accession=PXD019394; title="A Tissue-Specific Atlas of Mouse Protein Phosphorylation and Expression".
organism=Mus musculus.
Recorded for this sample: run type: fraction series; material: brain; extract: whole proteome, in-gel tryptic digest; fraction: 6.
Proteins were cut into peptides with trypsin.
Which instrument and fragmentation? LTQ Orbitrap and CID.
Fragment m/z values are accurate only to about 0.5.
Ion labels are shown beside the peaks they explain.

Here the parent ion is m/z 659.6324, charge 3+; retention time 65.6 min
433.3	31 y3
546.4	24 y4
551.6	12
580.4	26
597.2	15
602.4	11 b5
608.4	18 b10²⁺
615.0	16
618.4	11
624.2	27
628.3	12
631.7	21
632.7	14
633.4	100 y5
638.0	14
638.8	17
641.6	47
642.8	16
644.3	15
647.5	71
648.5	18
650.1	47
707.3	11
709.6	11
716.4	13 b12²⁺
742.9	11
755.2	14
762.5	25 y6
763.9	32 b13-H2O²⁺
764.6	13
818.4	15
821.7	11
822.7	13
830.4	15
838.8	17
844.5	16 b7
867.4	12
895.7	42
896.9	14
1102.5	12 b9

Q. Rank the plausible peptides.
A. EESQQLEEELESLEER
Confidence: high